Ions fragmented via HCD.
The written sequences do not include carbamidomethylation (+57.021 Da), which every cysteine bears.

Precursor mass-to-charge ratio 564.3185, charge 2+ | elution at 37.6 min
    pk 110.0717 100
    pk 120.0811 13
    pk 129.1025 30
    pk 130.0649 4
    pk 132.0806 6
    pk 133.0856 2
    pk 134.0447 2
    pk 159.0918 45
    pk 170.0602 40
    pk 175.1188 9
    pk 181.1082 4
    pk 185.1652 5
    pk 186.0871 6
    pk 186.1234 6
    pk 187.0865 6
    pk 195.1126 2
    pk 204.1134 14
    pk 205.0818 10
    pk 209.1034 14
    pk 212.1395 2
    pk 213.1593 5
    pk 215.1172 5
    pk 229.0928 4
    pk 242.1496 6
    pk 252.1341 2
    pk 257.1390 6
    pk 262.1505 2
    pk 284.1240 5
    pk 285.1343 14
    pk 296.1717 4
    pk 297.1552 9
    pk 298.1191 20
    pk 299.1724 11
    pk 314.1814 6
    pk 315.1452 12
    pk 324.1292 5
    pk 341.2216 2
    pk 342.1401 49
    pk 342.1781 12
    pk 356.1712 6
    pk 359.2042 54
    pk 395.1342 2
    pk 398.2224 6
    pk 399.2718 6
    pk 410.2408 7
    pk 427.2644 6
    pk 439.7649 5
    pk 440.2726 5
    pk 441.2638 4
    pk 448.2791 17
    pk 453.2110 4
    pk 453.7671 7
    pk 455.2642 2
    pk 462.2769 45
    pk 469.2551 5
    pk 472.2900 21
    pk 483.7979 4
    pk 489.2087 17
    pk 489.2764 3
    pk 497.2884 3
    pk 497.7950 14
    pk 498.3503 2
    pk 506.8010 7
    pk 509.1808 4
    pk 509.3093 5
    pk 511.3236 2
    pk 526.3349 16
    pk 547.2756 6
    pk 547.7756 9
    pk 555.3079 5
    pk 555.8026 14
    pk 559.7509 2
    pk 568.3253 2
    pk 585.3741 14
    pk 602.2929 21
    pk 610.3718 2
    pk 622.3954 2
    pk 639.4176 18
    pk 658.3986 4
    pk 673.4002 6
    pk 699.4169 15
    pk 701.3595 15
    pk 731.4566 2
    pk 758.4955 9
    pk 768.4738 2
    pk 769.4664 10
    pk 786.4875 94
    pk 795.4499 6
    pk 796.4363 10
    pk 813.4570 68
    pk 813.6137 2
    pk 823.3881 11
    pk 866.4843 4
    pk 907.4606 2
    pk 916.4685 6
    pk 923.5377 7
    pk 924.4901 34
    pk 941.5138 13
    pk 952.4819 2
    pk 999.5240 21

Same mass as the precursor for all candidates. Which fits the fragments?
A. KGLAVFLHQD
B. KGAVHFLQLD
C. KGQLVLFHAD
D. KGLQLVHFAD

C
b and y ion matches: 4 for A, 4 for B, 16 for C and 11 for D.

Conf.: fairly confident
Peak labels: y1 = 134.0447 | y2 = 205.0818 | y3 = 342.1401 | y4 = 489.2087 | y5 = 602.2929 | y6 = 701.3595 | y9 = 999.5240 | b2 = 186.1234 | b3 = 314.1814 | b4 = 427.2644 | b5 = 526.3349 | b6 = 639.4176 | b7 = 786.4875 | b8 = 923.5377 | b8++ = 462.2769 | b9++ = 497.7950 | y3-H2O = 324.1292 | y6-H2O++ = 342.1781 | y7-H2O = 796.4363 | y8-H2O = 924.4901 | b3-H2O = 296.1717 | b3-NH3 = 297.1552 | b4-NH3 = 410.2408 | b5-NH3 = 509.3093 | b6-NH3 = 622.3954 | b7-H2O = 768.4738 | b7-NH3 = 769.4664 | b8-NH3++ = 453.7671 | b9-NH3++ = 489.2764 | a4 = 399.2718 | a7 = 758.4955 | precursor-H2O++ = 555.3079 | precursor-NH3++ = 555.8026 | internal-HA-CO = 181.1082 | internal-LV-CO = 185.1652 | internal-GQ = 186.0871 | internal-HA = 209.1034 | internal-LV = 213.1593 | internal-QL = 242.1496 | internal-FH-CO = 257.1390 | internal-FH = 285.1343 | internal-GQL = 299.1724 | internal-FHA = 356.1712 | internal-LFHA = 469.2551 | internal-VLFH = 497.2884 | imm(H) = 110.0717 | imm(F) = 120.0811